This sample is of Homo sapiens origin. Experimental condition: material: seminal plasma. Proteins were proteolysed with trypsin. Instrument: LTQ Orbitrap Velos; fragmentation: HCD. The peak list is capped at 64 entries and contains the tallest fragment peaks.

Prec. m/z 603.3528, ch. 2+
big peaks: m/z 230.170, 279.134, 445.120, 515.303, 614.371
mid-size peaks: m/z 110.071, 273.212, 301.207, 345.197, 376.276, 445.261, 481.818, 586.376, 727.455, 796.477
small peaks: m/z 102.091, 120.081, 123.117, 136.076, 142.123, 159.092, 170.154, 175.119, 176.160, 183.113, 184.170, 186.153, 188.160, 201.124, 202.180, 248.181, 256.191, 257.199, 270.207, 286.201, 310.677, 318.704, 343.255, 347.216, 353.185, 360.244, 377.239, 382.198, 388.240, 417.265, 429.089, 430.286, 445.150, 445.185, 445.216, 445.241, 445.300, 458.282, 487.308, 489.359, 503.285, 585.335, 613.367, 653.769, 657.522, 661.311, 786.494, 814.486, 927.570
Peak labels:
279.134	y2 +PY
345.197	b1 +(tmt)-D
458.282	b2 +I
515.303	b3 +G
614.371	b4 +V
727.455	b5 +I
814.486	b6 +S
927.570	b7 +L
796.477	b6-H2O
430.286	a2
487.308	a3
586.376	a4
786.494	a6
136.076	imm(Y)
230.170	cleaved tag
Sequence: (tmt)-DIGVISLPY
Posterior probability: 0.99
PTMs: a TMT 6/10/11-plex tag on the N-terminus
Calculated monoisotopic mass: 1204.6906 Da
Precursor mass error: +0.3 ppm
Protein: Mucin-6 (MUC6, Q6W4X9)
Protein positions: 117-125
Organism: Homo sapiens
Peptide ends: one end was not made by the enzyme